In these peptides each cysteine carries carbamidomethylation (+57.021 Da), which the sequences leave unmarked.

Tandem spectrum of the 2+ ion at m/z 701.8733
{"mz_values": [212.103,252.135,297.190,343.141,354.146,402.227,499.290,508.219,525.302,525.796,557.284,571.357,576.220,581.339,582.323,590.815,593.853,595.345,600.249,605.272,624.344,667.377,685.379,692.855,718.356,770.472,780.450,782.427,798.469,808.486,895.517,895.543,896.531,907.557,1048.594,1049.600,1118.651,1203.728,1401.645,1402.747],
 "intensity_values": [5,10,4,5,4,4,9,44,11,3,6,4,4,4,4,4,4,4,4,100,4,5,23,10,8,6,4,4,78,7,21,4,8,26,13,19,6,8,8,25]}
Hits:
1. KLTGGLDLPPGMGF (90%)
PTMs: none
Calculated monoisotopic mass: 1401.7326 Da
Precursor error: -0.4 ppm
Backbone bonds with an ion: 5 of 13
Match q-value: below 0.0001
Source protein: Nucleoid-associated protein Amuc_1227 (Amuc_1227, B2URG7)
Protein positions: 91-104
Organism: Akkermansia muciniphila
Neutral mass: 1401.732 Da
Order not fixed by the main ion series: K1-D7, P10-G11, G13-F14
Fragment assignments: int PGMG 343.141, y3 354.146, y5 508.219, b11^2 525.302, b12^2 590.815, y6 605.272, b7-H2O 667.377, b7 685.379, precursor-H2O^2 692.855, y7 718.356, a8 770.472, b8-H2O 780.450, b8 798.469, b9 895.517, b11 1049.600

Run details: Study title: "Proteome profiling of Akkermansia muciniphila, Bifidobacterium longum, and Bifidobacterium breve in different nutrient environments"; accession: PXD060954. The material is from Akkermansia muciniphila ATCC BAA-835. Sample conditions: strain: ATCC BAA-835; treatment: monoculture; medium: BHI base medium; material: cell pellet; time: 24 h. The digestion used trypsin. Analysis was carried out on timsTOF Pro.